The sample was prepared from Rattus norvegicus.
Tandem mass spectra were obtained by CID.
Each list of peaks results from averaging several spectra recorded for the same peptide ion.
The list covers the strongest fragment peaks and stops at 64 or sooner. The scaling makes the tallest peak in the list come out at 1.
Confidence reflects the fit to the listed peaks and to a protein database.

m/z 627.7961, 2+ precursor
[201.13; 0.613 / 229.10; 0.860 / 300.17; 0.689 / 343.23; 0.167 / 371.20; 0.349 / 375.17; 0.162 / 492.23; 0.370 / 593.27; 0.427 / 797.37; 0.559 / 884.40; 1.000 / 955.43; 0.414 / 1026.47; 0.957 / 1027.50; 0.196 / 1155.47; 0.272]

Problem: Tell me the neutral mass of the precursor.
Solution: It is 1253.578 Da, since (m/z − 1.00728) × 2 gives that value.

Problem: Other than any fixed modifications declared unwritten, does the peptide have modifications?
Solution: No reportable modification.

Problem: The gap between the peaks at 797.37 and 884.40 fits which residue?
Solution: The spacing comes out at 87.03. That corresponds to serine (S), residue mass 87.03.

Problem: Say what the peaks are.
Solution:
300.17  b3
371.20  b4
492.23  y4
593.27  y5
797.37  y7
884.40  y8
955.43  y9
1026.47  y10

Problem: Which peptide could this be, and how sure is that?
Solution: VEAASGFTSEEK
Certainty: 0.99

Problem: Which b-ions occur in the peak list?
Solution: b3 and b4.

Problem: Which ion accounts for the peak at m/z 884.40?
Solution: That peak, m/z 884.40, is y8: the last 8 residues (SGFTSEEK), charge 1+.

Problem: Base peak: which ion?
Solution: m/z 884.40: y8, the last 8 residues (SGFTSEEK), charge 1+.